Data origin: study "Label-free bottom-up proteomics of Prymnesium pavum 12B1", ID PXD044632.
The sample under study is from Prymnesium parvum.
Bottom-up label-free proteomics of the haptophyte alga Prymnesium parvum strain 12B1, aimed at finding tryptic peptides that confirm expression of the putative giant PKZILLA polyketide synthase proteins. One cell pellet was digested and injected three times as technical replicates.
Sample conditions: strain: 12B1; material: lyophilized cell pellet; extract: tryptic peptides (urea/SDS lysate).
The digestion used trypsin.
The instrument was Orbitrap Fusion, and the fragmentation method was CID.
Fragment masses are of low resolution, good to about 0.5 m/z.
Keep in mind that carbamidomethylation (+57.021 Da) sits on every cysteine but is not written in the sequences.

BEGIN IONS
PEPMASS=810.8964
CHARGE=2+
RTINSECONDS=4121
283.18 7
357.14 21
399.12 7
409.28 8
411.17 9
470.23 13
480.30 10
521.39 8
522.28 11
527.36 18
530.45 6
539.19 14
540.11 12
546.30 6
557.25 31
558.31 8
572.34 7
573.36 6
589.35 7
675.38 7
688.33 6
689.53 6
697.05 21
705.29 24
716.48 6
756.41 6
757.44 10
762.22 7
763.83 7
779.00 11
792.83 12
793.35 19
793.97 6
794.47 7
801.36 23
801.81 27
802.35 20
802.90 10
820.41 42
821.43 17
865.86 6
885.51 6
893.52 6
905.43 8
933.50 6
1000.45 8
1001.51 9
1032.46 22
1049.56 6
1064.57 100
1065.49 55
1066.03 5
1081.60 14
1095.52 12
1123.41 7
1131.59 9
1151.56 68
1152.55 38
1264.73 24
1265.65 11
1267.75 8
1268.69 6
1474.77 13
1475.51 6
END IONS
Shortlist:
1. VEQISPFPSDM[+15.9949]VQK (99%)
Monoisotopic mass: 1619.7865 Da; Mass error: -5.1 ppm; Cleavages seen: 7 of 13; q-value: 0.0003; From protein: 2-oxoglutarate dehydrogenase, mitochondrial (AB1Y20_005154, A0AB34J521); Protein positions: 1029-1042; Species: Prymnesium parvum
Fragment matches: 357.14 (b3), 411.17 (y7^2), 470.23 (b4), 521.39 (y4), 539.19 (b5-H2O), 557.25 (b5), 558.31 (b5 13C), 697.05 (y12^2), 705.29 (y6-H2O), 801.36 (b7), 801.81 (precursor-H2O^2), 820.41 (y7), 821.43 (y7 13C), 1064.57 (y9), 1065.49 (y9 13C), 1151.56 (y10), 1152.55 (y10 13C), 1264.73 (y11), 1265.65 (y11 13C), 1474.77 (b13)